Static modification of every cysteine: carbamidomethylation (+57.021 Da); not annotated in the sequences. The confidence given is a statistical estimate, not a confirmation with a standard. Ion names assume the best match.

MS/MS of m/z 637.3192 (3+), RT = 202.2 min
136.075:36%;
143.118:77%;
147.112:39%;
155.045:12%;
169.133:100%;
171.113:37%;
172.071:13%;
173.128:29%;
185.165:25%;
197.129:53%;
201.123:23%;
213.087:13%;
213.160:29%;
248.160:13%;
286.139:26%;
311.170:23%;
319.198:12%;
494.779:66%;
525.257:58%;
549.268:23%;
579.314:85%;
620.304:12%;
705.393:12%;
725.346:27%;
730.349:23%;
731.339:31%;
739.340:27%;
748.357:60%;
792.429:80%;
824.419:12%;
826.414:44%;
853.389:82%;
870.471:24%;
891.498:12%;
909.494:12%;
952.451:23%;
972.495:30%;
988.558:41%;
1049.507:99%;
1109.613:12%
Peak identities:
136.075 imm(Y)
143.118 a2
147.112 y1
169.133 PV-CO internal
171.113 b2
197.129 PV internal
248.160 y2
311.170 PVN internal
319.198 y3
525.257 y9++
549.268 b5
579.314 y5
620.304 b6
730.349 b7-H2O
731.339 b7-NH3
739.340 y6
748.357 b7
853.389 y7
952.451 y8
1049.507 y9
Candidate sequences:
* LGTNYAQLPVNCPYATK: 99%
Modified residues: only the fixed ones
Chemical formula: C85H132N22O26S
Theoretical neutral mass: 1908.9404 Da
Precursor mass error: -2.4 ppm
Matched intensity: 63%
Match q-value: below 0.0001
Probably co-isolated: GIDPVSLNM[Oxidation]LAK/2 at m/z 637.34, with b3 286.139, y6 705.393, y7 792.429, y8 891.498

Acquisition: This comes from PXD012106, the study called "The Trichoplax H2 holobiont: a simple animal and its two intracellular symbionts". The origin of the sample is Trichoplax sp. H2. Recorded for this sample: material: whole animals. Digest: trypsin. MS/MS on Q Exactive, fragmentation by HCD.